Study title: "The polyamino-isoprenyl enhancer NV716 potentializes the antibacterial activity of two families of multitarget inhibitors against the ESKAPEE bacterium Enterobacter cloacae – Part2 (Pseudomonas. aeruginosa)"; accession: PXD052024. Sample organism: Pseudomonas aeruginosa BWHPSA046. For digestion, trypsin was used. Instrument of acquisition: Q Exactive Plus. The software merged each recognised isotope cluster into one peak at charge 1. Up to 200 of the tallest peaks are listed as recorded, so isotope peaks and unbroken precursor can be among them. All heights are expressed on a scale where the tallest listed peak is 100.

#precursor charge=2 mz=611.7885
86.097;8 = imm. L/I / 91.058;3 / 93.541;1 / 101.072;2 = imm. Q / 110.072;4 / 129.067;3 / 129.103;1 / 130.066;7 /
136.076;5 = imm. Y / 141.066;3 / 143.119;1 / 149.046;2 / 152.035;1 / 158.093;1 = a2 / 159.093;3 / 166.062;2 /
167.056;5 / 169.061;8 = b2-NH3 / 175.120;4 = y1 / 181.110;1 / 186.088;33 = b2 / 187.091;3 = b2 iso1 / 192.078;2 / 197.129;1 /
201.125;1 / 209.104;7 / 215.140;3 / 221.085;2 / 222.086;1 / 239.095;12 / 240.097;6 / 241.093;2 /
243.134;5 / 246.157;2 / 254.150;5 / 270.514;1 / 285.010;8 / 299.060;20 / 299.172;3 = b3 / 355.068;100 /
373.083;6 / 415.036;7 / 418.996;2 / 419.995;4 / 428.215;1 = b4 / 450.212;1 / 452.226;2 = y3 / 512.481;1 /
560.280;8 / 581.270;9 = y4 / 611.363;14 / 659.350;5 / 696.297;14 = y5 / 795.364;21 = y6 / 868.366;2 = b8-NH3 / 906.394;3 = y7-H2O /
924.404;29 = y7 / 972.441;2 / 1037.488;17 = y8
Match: GQIEVDENYR
Assignment confidence: 99%
Mods: none
Formula: C51H79N15O20
Monoisotopic mass: 1221.5626 Da
Precursor error: -0.1 ppm
Matched intensity: 38%
Bonds covered: 7 of 9
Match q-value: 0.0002
From protein: Soluble pyridine nucleotide transhydrogenase (sthA, P57112)
Protein positions: 290-299
Neutral mass: 1221.562 Da
Residues whose order the peaks leave open: G1-Q2, N8-Y9